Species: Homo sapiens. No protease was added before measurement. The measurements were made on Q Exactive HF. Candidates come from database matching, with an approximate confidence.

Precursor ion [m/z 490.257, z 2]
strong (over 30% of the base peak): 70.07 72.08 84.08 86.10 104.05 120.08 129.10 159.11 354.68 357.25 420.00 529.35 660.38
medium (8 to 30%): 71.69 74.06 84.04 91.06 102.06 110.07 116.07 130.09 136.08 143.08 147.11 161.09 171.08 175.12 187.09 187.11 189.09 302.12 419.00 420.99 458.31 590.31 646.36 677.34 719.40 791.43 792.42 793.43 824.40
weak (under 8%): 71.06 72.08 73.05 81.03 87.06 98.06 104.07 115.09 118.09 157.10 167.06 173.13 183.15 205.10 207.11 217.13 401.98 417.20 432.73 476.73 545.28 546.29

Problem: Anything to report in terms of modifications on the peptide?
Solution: No, nothing to report.

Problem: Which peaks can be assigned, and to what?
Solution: 74.06 -> T immonium | 86.10 -> L/I immonium | 104.05 -> M immonium | 161.09 -> a2 | 171.08 -> b2-H2O | 175.12 -> y1 | 189.09 -> b2 | 302.12 -> b3-H2O | 458.31 -> y4 | 529.35 -> y5 | 660.38 -> y6 | 791.43 -> y7

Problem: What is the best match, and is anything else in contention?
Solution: STMMAGLLR
Est. probability: 0.99

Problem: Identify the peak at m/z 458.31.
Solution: Peak m/z 458.31 -> y4: the last 4 residues (GLLR), charge 1+.